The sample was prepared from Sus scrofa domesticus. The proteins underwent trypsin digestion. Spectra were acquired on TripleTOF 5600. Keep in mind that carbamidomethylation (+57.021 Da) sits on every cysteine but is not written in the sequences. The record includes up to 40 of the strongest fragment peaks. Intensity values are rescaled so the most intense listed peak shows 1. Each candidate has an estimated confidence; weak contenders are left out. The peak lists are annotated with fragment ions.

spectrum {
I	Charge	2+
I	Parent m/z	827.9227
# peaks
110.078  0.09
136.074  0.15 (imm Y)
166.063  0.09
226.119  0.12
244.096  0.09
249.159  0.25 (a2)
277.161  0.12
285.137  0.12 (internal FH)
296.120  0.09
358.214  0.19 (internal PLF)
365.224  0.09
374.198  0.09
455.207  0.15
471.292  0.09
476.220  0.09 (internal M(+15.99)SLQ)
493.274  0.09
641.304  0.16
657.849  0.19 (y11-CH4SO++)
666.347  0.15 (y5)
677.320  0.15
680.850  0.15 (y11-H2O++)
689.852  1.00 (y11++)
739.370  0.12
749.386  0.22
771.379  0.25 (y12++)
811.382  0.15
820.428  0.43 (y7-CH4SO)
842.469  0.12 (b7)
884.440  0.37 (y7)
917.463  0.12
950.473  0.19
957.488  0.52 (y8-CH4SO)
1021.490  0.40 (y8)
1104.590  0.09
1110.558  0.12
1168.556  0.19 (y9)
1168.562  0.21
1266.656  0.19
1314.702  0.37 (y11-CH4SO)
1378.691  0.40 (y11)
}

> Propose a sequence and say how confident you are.
1. IYPLFHAM(+15.99)SLQYR - firm, 99%

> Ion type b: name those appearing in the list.
b7.

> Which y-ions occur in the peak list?
y5, y7, y8, y9, y11 and y12.

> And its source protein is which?
Thioredoxin domain-containing protein 8 (TXNDC8, A0A8D0J108), residues 38 to 50.